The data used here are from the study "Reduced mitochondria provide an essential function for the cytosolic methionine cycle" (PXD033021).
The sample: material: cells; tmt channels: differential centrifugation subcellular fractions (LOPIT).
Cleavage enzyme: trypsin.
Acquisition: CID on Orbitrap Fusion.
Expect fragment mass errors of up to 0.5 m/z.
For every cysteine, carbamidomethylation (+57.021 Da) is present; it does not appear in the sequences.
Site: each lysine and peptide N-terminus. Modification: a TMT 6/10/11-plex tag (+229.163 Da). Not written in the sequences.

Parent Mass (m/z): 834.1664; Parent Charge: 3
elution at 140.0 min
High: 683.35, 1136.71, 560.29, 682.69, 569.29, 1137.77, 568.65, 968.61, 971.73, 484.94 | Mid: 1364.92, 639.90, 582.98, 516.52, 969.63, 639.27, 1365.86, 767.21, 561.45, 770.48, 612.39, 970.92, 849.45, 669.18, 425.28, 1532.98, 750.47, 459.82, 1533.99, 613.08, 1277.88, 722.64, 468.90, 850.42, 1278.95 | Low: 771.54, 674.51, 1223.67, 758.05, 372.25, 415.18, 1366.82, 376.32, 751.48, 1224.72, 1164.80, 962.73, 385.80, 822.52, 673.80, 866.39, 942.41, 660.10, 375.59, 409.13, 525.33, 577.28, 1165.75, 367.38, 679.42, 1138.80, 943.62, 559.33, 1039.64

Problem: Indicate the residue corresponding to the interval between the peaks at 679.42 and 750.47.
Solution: Observed 71.05, residue mass 71.04, matched to alanine (A).

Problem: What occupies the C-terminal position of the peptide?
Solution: K, that is, lysine.

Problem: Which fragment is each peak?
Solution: b12++ at 683.35, y9+ at 1136.71, y3+ at 560.29, y9+ isotope at 1137.77, y7+ at 968.61, y7++ at 484.94, b12+ at 1364.92, b10++ at 582.98, y7+ isotope at 969.63, b11++ at 639.27, b12+ isotope at 1365.86, b14++ at 767.21, y3+ isotope at 561.45, y5+ at 770.48, y10++ at 612.39, b18++ at 970.92, b7+ at 849.45, y11++ at 669.18, b7++ at 425.28, b14+ at 1532.98, b6+ at 750.47, b14+ isotope at 1533.99, b11+ at 1277.88, b13-H2O++ at 722.64, b8++ at 468.90, b7+ isotope at 850.42, b11+ isotope at 1278.95, y5+ isotope at 771.54, y10+ at 1223.67, b14-H2O++ at 758.05, b2+ at 372.25, y1+ at 376.32, b6+ isotope at 751.48, y10+ isotope at 1224.72, b10+ at 1164.80, y5++ at 385.80, b12-H2O++ at 673.80, b9++ at 525.33, b10+ isotope at 1165.75, b5+ at 679.42, y8+ at 1039.64

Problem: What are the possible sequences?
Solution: AAPPLAVSLDLSPAPTPIPSK (prob. 99%)

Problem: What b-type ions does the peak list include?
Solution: b2, b5, b6, b7, b8, b9, b10, b11, b12, b14 and b18.

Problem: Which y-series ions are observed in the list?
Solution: y1, y3, y5, y7, y8, y9, y10 and y11.

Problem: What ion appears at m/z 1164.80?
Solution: m/z 1164.80 corresponds to b10+, i.e. the first 10 residues (AAPPLAVSLD), charge 1+.

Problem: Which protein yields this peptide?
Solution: UAA transporter family (PAPYR_824, A0ABQ8UZJ9), residues 75 to 95.